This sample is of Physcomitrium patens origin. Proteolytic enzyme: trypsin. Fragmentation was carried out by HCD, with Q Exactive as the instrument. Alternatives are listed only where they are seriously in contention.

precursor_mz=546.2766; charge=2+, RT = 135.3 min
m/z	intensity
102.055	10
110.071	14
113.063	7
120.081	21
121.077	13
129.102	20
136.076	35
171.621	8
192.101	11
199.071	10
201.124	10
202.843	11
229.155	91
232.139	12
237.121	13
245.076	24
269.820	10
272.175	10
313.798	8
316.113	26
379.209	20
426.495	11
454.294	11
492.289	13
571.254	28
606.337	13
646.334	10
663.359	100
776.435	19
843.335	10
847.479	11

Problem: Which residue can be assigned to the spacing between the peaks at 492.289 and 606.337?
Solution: The peaks are 114.048 apart, matching asparagine (N) with residue mass 114.043.

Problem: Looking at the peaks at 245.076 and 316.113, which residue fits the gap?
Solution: Gap 71.037: alanine (A), residue mass 71.037.

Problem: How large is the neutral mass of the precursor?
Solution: 1090.539 Da, i.e. (m/z − 1.00728) × 2.

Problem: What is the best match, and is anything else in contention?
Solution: EDAIGNIFGR
Assignment confidence: almost certain

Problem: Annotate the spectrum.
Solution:
y2	232.139
y3	379.209
y4	492.289
y5	606.337
y6	663.359
y7	776.435
y8	847.479
b2	245.076
b3	316.113
y6-NH3	646.334
a1	102.055
F immonium	120.081

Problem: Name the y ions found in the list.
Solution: y2, y3, y4, y5, y6, y7 and y8.